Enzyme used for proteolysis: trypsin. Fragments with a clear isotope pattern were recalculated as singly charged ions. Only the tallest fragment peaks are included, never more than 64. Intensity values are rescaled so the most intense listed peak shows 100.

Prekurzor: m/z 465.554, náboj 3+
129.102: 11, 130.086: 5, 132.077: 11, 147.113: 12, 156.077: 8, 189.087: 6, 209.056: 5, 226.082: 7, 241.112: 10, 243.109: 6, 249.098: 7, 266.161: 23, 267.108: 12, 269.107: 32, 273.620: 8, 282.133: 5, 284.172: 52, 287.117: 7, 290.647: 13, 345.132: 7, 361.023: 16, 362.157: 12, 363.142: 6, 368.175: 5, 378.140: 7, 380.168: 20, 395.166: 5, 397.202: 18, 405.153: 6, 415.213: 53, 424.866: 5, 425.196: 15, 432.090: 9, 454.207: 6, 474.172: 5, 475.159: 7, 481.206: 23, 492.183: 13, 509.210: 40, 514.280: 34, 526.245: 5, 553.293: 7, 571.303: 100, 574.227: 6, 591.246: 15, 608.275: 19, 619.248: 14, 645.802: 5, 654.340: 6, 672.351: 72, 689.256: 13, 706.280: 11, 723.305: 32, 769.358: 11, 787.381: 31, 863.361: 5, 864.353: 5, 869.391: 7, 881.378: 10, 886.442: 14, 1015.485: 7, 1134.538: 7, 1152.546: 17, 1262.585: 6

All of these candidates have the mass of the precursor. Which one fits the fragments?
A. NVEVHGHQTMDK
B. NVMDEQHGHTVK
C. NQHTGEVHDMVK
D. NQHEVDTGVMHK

Selected: D, NQHEVDTGVMHK.

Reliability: 0.99
Labelled peaks: y5 = 571.30, y6 = 672.35, y3 = 415.21, y2 = 284.17, b4 = 509.21, y4 = 514.28, b6 = 723.31, int(MH) = 269.11, y7 = 787.38, y2-18 = 266.16, int(HEVD) = 481.21, b3 = 380.17, b5 = 608.28, y3-18 = 397.20, y10 = 1152.55, b5-17 = 591.25, int(GVMH) = 425.20, y8 = 886.44, b4-17 = 492.18, int(HE) = 267.11, b6^2 = 362.16, y1 = 147.11, b6-17 = 706.28, y1-18 = 129.10, int(MH-28) = 241.11, b8 = 881.38, b2-17 = 226.08, y9 = 1015.49, y10-18 = 1134.54, int(HE-18) = 249.10, y11-18 = 1262.59, y6-18 = 654.34, b3-17 = 363.14, b2 = 243.11, int(QHE) = 395.17, y1-17 = 130.09, int(VMH) = 368.18, b8-17 = 864.35, b8-18 = 863.36